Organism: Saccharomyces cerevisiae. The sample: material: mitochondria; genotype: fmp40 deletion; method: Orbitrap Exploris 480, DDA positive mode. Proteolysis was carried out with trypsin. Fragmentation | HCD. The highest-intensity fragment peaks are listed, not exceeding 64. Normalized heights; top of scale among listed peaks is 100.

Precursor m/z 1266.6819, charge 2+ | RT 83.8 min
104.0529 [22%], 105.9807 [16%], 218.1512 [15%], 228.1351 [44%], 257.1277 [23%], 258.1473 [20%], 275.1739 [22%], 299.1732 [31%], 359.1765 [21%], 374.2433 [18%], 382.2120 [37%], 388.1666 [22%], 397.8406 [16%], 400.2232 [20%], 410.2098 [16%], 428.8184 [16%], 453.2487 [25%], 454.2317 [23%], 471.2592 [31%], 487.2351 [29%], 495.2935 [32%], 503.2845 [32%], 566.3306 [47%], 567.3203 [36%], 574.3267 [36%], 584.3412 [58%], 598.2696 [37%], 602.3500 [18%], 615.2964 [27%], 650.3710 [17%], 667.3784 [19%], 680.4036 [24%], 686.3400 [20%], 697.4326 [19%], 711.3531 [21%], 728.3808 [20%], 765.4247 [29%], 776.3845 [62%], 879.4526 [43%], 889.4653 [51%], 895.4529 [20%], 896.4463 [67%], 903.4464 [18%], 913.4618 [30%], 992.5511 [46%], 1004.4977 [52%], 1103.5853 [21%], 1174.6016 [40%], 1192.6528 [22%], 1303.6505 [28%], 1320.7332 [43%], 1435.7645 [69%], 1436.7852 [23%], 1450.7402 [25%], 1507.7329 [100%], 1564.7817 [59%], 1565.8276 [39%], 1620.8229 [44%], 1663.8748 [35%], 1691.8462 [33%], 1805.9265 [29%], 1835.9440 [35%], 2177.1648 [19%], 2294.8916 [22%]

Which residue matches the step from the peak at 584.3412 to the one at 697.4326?
The difference is 113.0914, which corresponds to leucine or isoleucine (L/I), residue mass 113.0841.

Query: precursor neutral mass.
Take the m/z, subtract 1.00728, multiply what remains by 2, and you get 2531.349 Da.

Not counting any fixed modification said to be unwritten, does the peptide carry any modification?
Yes; deamidation on N12.

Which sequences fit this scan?
1. LNATLAITAVEN(+0.98)GATVLNYVEVQK 95%

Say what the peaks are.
{"275.1739": "y2+", "374.2433": "y3+", "503.2845": "y4+", "602.3500": "y5+", "765.4247": "y6+", "879.4526": "y7+", "992.5511": "y8+", "1192.6528": "y10+", "1320.7332": "y12+", "1435.7645": "y13+", "1564.7817": "y14+", "1663.8748": "y15+", "1835.9440": "y17+", "228.1351": "b2+", "299.1732": "b3+", "400.2232": "b4+", "584.3412": "b6+", "697.4326": "b7+", "258.1473": "y2-NH3+", "382.2120": "b4-H2O+", "495.2935": "b5-H2O+", "566.3306": "b6-H2O+", "567.3203": "b6-NH3+", "680.4036": "b7-NH3+"}

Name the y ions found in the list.
y2, y3, y4, y5, y6, y7, y8, y10, y12, y13, y14, y15 and y17.

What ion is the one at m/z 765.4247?
Peak at m/z 765.4247, assigned y6+: the last 6 residues (YVEVQK), charge 1+.

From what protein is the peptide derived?
Glycerol-3-phosphate dehydrogenase, mitochondrial (GUT2, P32191), residues 226 to 249.

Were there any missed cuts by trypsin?
Count: 0.